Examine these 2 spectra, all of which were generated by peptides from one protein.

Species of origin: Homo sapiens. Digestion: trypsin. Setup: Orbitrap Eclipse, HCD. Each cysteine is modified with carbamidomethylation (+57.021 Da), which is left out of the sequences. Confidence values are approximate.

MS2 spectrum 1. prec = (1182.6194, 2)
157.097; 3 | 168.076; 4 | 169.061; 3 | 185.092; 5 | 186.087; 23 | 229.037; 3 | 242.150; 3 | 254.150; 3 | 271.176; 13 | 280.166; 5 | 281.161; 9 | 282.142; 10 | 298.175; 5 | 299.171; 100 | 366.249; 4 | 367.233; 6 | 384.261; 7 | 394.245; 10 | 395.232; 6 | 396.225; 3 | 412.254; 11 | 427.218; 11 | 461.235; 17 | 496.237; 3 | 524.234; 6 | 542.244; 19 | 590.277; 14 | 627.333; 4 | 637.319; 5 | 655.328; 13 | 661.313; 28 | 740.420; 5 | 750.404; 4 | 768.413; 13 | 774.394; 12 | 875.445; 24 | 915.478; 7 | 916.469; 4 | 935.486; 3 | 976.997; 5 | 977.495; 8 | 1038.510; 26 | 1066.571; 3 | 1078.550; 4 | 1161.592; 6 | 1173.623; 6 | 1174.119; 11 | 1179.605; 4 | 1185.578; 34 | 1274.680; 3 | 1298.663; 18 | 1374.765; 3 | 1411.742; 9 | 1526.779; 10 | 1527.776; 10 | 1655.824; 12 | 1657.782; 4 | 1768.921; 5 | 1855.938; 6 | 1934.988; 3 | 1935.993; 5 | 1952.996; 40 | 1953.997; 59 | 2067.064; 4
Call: QGLLPSLEDLLFYTIAEGQEK [99%]
Annotated peaks: {"y4": 461.235, "y5": 590.277, "y6": 661.313, "y7": 774.394, "y8": 875.445, "y9": 1038.510, "y10": 1185.578, "y11": 1298.663, "y12": 1411.742, "y13": 1526.779, "y14": 1655.824, "y16": 1855.938, "y17": 1952.996, "y17²⁺": 976.997, "b2": 186.087, "b3": 299.171, "b4": 412.254, "b10": 1066.571, "y17-H2O": 1934.988, "b2-H2O": 168.076, "b2-NH3": 169.061, "b3-H2O": 281.161, "b3-NH3": 282.142, "b4-H2O": 394.245, "b4-NH3": 395.232, "b9-H2O": 935.486, "a3": 271.176, "a4": 384.261, "p-H2O²⁺": 1173.623, "internal PS-CO": 157.097, "internal PS": 185.092, "internal LPS-H2O": 280.166, "internal LPS": 298.175, "internal PSLE": 427.218, "internal PSLED": 542.244, "internal PSLEDL": 655.328, "y17²⁺ isotope": 977.495, "p-H2O²⁺ isotope": 1174.119, "y13 isotope": 1527.776, "y17-H2O isotope": 1935.993, "y17 isotope": 1953.997}

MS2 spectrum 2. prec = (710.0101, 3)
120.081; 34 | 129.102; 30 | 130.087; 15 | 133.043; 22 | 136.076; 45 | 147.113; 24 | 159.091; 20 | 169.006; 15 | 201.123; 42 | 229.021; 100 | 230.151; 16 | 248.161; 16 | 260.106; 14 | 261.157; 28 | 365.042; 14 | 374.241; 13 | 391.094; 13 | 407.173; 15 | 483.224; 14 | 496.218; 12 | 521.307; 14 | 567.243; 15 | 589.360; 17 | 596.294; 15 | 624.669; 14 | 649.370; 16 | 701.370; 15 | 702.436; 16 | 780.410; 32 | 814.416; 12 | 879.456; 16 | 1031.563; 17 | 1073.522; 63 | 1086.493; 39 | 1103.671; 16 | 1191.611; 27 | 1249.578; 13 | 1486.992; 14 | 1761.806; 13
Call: [Gln->pyro-Glu]-QGVNNAEKFDYVMQFLNK [99%]
Annotated peaks: {"y1": 147.113, "y2": 261.157, "y3": 374.241, "y4": 521.307, "y5": 649.370, "y6": 780.410, "b5": 496.218, "b10": 1086.493, "y1-H2O": 129.102, "y1-NH3": 130.087, "F immonium": 120.081, "Y immonium": 136.076}

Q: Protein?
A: Glutaminase kidney isoform, mitochondrial (GLS, O94925).

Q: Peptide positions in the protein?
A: QGLLPSLEDLLFYTIAEGQEK (133-153), QGVNNAEKFDYVMQFLNK (347-364).

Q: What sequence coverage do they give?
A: 6% of the protein: 39 of 669 residues.